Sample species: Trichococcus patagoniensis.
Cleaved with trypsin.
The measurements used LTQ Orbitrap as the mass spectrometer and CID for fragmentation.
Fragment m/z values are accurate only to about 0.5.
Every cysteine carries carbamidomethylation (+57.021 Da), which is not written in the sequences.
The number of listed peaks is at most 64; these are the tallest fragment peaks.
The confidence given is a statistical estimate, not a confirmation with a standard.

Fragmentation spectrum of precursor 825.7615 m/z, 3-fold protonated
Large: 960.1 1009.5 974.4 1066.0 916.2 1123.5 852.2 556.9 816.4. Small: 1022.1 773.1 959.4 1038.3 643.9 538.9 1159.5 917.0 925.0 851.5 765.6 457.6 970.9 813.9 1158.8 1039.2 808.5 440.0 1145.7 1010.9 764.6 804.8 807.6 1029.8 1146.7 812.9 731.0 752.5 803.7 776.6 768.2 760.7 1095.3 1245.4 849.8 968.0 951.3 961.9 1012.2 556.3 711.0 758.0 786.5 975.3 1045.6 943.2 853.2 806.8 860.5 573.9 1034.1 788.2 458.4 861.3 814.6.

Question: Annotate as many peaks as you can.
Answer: 1245.4 = y11 | 765.6 = y14++ +VSV | 816.4 = y15++ +T | 852.2 = y16++ +A | 916.2 = y17++ +E | 960.1 = y18++ +S | 1009.5 = y19++ +V | 1066.0 = y20++ +L | 1123.5 = y21++ +D | 1158.8 = y22++ +A | 556.9 = b6 | 773.1 = b8 +SE

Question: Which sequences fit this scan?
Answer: SAADLVSEATVSVVTLPNDDMKGR
Probability: 99%
Runners-up: n/a

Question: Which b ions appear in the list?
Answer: b6 and b8.

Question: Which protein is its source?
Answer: Ribonuclease Y (rny, A0A2T5ILG4), residues 200 to 223.